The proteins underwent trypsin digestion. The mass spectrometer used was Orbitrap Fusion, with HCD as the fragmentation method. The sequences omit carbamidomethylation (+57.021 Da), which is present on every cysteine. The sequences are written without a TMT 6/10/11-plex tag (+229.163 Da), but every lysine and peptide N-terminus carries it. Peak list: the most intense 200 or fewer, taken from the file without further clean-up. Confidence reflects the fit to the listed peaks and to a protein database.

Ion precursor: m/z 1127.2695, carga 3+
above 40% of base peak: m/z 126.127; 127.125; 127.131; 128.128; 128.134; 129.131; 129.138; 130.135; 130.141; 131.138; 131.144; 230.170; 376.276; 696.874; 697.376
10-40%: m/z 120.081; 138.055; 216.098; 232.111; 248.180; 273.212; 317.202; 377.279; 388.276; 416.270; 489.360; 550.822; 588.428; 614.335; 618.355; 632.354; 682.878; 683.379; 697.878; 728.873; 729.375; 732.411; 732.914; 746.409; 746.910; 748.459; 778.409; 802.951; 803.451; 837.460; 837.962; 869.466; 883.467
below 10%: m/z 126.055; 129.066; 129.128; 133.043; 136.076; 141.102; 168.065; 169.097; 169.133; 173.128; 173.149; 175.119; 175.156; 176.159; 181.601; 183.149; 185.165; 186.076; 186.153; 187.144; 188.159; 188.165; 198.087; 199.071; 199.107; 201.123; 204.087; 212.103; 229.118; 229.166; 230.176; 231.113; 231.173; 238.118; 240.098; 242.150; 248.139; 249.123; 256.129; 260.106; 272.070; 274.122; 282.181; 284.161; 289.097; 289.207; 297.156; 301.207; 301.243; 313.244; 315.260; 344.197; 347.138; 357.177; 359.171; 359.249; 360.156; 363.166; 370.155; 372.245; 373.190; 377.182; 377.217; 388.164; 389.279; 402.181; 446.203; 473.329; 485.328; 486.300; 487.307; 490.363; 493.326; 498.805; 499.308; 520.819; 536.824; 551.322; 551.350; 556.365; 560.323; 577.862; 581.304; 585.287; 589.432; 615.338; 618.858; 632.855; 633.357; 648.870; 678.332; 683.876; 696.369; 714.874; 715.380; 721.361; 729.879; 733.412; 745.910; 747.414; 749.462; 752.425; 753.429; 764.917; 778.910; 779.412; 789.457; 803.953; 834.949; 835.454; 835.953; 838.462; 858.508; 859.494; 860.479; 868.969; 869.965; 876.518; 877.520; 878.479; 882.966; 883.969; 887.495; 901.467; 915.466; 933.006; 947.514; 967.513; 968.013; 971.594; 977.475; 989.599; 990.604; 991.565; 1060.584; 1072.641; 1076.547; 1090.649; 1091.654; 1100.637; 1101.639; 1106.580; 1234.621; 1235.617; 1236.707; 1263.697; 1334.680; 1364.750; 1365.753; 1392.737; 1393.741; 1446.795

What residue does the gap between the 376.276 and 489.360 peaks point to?
gap=113.084; residue=leucine or isoleucine (L/I); residue mass=113.084

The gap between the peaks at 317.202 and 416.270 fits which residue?
Subtraction gives 99.068, which matches the residue mass of valine (V) (99.068).

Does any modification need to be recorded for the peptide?
Yes, the following: oxidation on M3.

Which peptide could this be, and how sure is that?
SVM(ox)DKEYEVLCVSQFTLQCVLK
Conf.: confident

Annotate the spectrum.
120.081: immonium F, 126.127: reporter ion, 127.125: reporter ion, 127.131: reporter ion, 128.128: reporter ion, 128.134: reporter ion, 129.128: reporter ion, 129.131: reporter ion, 129.138: reporter ion, 130.135: reporter ion, 130.141: reporter ion, 131.138: reporter ion, 131.144: reporter ion, 133.043: immonium C(cam), 136.076: immonium Y, 230.170: whole tag, 231.173: whole tag iso1, 289.207: a1, 317.202: b1, 347.138: internal CVS, 359.171: internal QFT-H2O, 359.249: y1-NH3, 363.166: internal SQF, 373.190: internal VLC, 376.276: y1, 377.182: internal QFT, 377.279: y1 iso1, 388.164: internal QCV, 388.276: a2, 389.279: a2 iso1, 402.181: internal LQC, 416.270: b2, 489.360: y2, 490.363: y2 iso1, 499.308: b3-CH4SO, 536.824: y7-H2O^2, 588.428: y3, 589.432: y3 iso1, 614.335: b4-CH4SO, 615.338: b4-CH4SO iso1, 678.332: b4, 728.873: b8^2, 729.375: b8^2 iso1, 729.879: b8^2 iso2, 748.459: y4, 749.462: y4 iso1, 778.409: b9^2, 778.910: b9^2 iso1, 779.412: internal KEYE, 834.949: b10^2, 835.454: b10^2 iso1, 835.953: b10^2 iso2, 859.494: y5-NH3, 876.518: y5, 877.520: y5 iso1, 971.594: b5-CH4SO, 989.599: y6, 990.604: y6 iso1, 1072.641: y7-H2O, 1090.649: y7, 1091.654: y7 iso1, 1100.637: b6-CH4SO, 1101.639: b6-CH4SO iso1, 1263.697: b7-CH4SO, 1392.737: b8-CH4SO, 1393.741: b8-CH4SO iso1

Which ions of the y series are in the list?
y1, y2, y3, y4, y5, y6 and y7.

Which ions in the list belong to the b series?
b1, b2, b4, b8, b9 and b10.

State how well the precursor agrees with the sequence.
Calculated m/z: 1127.2688; error: +0.6 ppm.